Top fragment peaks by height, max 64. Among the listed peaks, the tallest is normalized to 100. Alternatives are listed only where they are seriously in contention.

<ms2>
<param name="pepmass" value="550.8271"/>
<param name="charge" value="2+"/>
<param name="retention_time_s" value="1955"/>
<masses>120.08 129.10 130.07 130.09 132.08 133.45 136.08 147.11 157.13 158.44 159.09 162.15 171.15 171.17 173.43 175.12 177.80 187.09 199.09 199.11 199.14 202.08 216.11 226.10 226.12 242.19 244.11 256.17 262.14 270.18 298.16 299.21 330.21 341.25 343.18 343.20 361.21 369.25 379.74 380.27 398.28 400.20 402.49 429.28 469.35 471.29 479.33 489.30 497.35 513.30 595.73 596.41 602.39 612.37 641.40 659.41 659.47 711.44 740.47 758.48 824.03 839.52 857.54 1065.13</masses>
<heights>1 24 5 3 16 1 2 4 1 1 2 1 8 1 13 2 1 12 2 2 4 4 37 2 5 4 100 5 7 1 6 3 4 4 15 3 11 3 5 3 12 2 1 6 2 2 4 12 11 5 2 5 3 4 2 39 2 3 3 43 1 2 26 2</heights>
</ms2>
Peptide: GWVVGIKVDK - confident, 99%
Formula: C52H85N13O13
Monoisotopic mass: 1099.6390 Da
Mass error: +0.6 ppm
Intensity explained: 76%
Protein's organism: Salmo salar
Observed mass: 1099.640 Da
Order taken from the database: G1-W2
Fragment annotation:
* 129.10 = y1-H2O
* 130.09 = y1-NH3
* 147.11 = y1
* 159.09 = W immonium
* 171.15 = internal-VV-CO
* 199.14 = internal-VV
* 216.11 = a2
* 226.10 = b2-H2O
* 242.19 = internal-IK
* 244.11 = b2
* 256.17 = internal-VVG
* 262.14 = y2
* 270.18 = internal-VGI
* 299.21 = internal-GIK
* 330.21 = y6++
* 341.25 = internal-IKV
* 343.18 = b3
* 343.20 = y3-H2O
* 361.21 = y3
* 369.25 = internal-VVGI
* 379.74 = y7++
* 398.28 = internal-VGIK
* 429.28 = y8++
* 471.29 = y4-H2O
* 489.30 = y4
* 602.39 = y5
* 641.40 = y6-H2O
* 659.41 = y6
* 740.47 = y7-H2O
* 758.48 = y7
* 857.54 = y8

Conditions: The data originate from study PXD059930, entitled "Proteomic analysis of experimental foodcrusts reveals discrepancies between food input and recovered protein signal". Proteins were subjected to digestion with trypsin. Fragmentation was carried out by HCD, with Orbitrap Fusion as the instrument.